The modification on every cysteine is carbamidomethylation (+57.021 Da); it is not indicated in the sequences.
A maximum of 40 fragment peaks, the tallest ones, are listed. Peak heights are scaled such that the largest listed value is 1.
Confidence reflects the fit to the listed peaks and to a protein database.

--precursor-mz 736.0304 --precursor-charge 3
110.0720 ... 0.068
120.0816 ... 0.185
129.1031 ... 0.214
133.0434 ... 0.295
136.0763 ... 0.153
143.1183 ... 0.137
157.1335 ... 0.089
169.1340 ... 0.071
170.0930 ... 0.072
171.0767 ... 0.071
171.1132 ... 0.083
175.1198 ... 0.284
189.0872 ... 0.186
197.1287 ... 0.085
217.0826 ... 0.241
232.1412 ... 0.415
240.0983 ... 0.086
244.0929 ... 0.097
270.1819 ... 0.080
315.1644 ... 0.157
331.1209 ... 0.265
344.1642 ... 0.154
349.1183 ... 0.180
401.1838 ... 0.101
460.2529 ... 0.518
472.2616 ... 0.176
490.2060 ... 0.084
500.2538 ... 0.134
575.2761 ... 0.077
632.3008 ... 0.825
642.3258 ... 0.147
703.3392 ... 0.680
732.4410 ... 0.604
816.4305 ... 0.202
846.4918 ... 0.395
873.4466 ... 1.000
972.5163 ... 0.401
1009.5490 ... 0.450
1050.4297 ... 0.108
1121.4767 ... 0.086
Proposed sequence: STCM(+15.99)PVMGVAAIVGLAGDVEGR - 0.50 / STCMPVM(+15.99)GVAAIVGLAGDVEGR - 0.50
Measured neutral mass: 2205.069 Da
Matched peaks, assuming the first:
133.0434 C(cam) immonium
143.1183 VA-28 internal
169.1340 PV-28 internal
171.0767 b2-18
171.1132 VA internal
175.1198 y1
189.0872 b2
197.1287 PV internal
232.1412 y2
244.0929 AGD internal
270.1819 IVG internal
344.1642 M(+15.99)PV internal
349.1183 b3
460.2529 y4
575.2761 y5
632.3008 y6
703.3392 y7
816.4305 y8
873.4466 y9
972.5163 y10
1121.4767 b11

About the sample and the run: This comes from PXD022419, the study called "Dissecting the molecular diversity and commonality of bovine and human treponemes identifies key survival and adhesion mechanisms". Sample conditions: organism: Treponema sp. T19; material: cell pellet. Enzyme used for proteolysis: trypsin. Data acquired on Q Exactive.